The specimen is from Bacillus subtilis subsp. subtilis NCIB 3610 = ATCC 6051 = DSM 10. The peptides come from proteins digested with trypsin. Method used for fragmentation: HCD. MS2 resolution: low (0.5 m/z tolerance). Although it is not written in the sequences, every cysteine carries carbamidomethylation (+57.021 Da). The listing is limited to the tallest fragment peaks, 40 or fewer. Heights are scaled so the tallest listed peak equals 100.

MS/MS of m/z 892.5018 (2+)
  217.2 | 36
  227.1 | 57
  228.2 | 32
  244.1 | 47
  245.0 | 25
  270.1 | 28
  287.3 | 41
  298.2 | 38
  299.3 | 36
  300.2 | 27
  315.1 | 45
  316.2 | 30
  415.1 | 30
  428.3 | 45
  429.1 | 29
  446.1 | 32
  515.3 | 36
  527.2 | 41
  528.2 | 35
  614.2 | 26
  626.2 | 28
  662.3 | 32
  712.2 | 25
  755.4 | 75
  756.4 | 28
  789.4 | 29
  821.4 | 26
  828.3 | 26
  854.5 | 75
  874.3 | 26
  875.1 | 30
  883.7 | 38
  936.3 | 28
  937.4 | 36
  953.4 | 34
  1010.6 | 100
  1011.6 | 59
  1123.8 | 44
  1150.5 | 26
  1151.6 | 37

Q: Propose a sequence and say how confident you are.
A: QWMNTLGVVPVISALR (confident)

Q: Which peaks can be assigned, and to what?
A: y2-H2O at 270.1, b2-NH3 at 298.2, b2 at 315.1, b3 at 446.1, y7 at 755.4, y15^2 at 828.3, y8 at 854.5, precursor-H2O^2 at 883.7, y9 at 953.4, y10 at 1010.6, y10 iso1 at 1011.6, y11 at 1123.8

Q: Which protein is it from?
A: Glutamyl-tRNA reductase (hemA, P16618), residues 334 to 349.

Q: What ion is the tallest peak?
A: m/z 1010.6 represents y10, namely the last 10 residues (GVVPVISALR), charge 1+.

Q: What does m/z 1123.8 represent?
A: The peak at m/z 1123.8 belongs to y11, i.e. the last 11 residues (LGVVPVISALR), charge 1+.